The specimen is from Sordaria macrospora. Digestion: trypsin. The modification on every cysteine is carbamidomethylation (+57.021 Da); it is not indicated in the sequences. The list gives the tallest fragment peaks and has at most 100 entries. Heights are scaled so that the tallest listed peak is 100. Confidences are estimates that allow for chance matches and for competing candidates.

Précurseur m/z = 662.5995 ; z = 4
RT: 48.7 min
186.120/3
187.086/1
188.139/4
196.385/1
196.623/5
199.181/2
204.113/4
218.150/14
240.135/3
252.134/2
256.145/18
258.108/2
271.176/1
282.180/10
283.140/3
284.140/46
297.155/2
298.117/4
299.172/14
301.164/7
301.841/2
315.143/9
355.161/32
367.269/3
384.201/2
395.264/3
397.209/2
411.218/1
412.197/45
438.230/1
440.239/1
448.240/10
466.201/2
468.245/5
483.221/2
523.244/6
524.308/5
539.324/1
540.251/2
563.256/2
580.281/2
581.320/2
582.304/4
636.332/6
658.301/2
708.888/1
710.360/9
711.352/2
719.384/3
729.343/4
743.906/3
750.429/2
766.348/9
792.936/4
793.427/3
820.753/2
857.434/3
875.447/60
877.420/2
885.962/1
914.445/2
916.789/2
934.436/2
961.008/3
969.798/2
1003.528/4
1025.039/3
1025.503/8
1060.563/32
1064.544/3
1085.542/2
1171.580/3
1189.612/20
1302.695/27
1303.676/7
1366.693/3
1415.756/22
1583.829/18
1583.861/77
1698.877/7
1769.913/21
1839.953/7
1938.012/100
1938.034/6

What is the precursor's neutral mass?
2646.369 Da; that is (m/z − 1.00728) times 4.

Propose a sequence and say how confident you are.
  GLQPWQPAADPALIEGKPSKDTEAK (firm, 99%)

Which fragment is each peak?
218.150	y2
448.240	y4
563.256	y5
875.447	y8
438.230	y8++
1003.528	y9
1060.563	y10
1189.612	y11
397.209	y11+++
1302.695	y12
1415.756	y13
743.906	y14++
1583.861	y15
1698.877	y16
1769.913	y17
1938.012	y19
299.172	b3
582.304	b5
710.360	b6
857.434	y8-H2O
1171.580	y11-H2O
961.008	y19-NH3++
1025.039	y20-NH3++
271.176	a3
240.135	internal-PAA
256.145	internal-PW-CO
258.108	internal-AAD
282.180	internal-PAL
284.140	internal-PW
297.155	internal-QPA
315.143	internal-WQ
355.161	internal-PAAD
395.264	internal-PALI
412.197	internal-QPW
524.308	internal-PALIE
658.301	internal-PSKDTE

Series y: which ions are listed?
y2, y4, y5, y8, y9, y10, y11, y12, y13, y14, y15, y16, y17 and y19.

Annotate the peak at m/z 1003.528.
m/z: 1003.528 | Ion: y9 | Description: the last 9 residues (KPSKDTEAK), charge 1+